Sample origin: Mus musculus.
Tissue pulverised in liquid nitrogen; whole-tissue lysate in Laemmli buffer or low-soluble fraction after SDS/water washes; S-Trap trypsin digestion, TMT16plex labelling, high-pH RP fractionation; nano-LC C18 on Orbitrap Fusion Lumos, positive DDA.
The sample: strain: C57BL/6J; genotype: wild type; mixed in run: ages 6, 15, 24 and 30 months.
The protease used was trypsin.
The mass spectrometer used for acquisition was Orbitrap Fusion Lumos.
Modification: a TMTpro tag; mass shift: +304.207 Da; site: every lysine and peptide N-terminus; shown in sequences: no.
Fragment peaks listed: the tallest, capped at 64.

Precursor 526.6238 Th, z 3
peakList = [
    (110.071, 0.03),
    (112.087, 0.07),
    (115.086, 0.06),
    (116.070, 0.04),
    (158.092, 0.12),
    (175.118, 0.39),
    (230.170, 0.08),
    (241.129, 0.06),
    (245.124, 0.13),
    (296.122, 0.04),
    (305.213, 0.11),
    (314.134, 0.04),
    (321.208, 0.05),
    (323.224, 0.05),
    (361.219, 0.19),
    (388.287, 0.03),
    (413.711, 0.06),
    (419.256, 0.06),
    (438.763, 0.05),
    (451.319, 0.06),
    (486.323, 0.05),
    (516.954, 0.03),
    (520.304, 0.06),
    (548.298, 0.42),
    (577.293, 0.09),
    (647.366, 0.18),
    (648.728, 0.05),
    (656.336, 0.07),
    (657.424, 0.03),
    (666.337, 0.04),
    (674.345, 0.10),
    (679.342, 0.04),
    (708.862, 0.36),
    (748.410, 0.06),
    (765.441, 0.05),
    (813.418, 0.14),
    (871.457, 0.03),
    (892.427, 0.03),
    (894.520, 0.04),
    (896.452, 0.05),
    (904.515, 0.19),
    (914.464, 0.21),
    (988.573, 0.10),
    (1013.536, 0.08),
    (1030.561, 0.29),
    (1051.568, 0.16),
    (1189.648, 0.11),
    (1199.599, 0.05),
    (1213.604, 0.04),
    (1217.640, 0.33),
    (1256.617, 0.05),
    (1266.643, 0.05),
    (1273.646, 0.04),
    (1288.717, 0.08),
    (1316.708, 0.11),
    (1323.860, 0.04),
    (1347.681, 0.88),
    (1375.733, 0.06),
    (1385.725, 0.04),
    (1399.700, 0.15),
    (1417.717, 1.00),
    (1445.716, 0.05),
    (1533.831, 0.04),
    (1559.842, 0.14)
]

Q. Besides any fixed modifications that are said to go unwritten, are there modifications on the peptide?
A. None.

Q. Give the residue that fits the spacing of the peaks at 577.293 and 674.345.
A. That is a gap of 97.052, so it matches proline (P) (residue mass 97.053).

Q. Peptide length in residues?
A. The peptide has 12 residues.

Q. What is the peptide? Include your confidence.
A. GGEVTRPSEVSR
Assignment confidence: 99%

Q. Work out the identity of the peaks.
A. imm. R-NH3 = 112.087 | y1-NH3 = 158.092 | y1 = 175.118 | y2-NH3 = 245.124 | int PSE-H2O = 296.122 | intact tag = 305.213 | int PSE = 314.134 | y3 = 361.219 | b2 = 419.256 | a3 = 520.304 | b3 = 548.298 | y5 = 577.293 | b4 = 647.366 | y6-H2O = 656.336 | y6 = 674.345 | b5 = 748.410 | y7-NH3 = 813.418 | b6 = 904.515 | y8-NH3 = 914.464 | y9-NH3 = 1013.536 | y9 = 1030.561 | a9 = 1189.648 | y11-NH3 = 1199.599 | b9 = 1217.640 | a10 = 1288.717 | b10 = 1316.708 | b11-H2O = 1385.725